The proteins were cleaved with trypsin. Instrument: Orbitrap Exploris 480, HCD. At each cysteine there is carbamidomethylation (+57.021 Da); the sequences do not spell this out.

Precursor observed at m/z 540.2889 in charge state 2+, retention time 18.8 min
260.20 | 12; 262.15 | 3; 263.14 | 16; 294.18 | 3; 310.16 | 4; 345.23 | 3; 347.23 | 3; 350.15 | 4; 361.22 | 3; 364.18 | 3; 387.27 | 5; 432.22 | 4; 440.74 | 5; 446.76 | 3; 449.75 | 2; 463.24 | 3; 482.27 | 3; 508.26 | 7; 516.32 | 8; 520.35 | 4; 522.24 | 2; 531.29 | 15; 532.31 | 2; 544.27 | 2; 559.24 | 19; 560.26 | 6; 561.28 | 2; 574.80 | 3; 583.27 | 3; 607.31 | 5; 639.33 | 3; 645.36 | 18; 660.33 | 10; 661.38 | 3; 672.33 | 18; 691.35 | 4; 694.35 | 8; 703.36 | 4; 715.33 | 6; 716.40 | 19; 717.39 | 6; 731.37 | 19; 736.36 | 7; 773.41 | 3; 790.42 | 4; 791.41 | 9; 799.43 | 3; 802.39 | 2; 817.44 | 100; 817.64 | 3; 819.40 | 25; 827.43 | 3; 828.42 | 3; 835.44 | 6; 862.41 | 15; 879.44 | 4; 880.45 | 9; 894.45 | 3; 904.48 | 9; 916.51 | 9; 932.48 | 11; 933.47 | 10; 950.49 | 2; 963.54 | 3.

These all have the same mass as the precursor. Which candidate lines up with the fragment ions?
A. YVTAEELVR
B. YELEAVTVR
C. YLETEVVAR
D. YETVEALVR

A fits best. Matches among the b and y ions: 8 for A, 1 for B, 2 for C and 3 for D.

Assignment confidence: 99%
Fragment annotation: 387.27 = y3; 516.32 = y4; 645.36 = y5; 716.40 = y6; 817.44 = y7; 916.51 = y8; 263.14 = b2; 364.18 = b3; 799.43 = y7-H2O; 449.75 = y8-H2O²⁺; 531.29 = parent-H2O²⁺